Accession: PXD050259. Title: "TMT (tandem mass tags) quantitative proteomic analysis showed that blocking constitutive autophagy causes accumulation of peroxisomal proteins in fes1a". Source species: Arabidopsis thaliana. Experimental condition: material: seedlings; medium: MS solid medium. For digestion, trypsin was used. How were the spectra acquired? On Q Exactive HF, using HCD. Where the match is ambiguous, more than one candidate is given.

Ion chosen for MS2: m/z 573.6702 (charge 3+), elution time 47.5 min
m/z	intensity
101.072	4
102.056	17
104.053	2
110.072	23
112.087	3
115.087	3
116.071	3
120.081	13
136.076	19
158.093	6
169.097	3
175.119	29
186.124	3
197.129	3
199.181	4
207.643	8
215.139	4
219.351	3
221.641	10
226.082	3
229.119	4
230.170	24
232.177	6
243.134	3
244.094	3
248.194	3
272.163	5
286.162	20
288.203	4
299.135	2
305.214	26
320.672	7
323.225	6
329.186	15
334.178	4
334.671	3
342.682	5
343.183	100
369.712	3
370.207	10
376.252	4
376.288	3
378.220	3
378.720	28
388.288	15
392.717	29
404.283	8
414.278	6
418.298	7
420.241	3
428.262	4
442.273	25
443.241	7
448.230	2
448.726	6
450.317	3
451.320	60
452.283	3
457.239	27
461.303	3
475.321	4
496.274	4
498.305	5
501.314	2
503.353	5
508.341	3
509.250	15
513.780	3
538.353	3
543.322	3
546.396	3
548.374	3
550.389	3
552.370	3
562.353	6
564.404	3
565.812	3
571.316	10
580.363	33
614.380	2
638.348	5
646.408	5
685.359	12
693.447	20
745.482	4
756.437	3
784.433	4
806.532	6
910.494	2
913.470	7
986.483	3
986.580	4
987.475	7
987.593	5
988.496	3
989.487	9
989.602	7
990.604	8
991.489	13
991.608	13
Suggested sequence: [TMTpro]-HENVELLEK[TMTpro], probability 0.99
Modified residues: a TMTpro tag on the N-terminus and a TMTpro tag on K9
Formula: C64[13C]14H129N15[15N]4O23
Calculated mass: 1717.9860 Da
Error: +1.6 ppm
Matched intensity: 52%
Precursor neutral mass: 1717.989 Da
Stretches of unproven order: none
Peak annotations:
343.183	b3(2+)
451.320	y1
580.363	y2
392.717	b4(2+)
457.239	b5(2+)
305.214	tag ion
442.273	b1
110.072	imm H
286.162	b2(2+)
693.447	y3
102.056	imm E
685.359	b3
571.316	b2
221.641	b1(2+)
913.470	b5
562.353	y2-H2O
414.278	a1
448.726	b5-NH3(2+)
806.532	y4
334.178	b3-H2O(2+)
229.119	VE internal
784.433	b4
215.139	EL-CO internal
543.322	a2
226.082	EN-H2O internal
756.437	a4
334.671	b3-NH3(2+)
243.134	EL internal
513.780	b6(2+)
244.094	EN internal
448.230	b5-H2O(2+)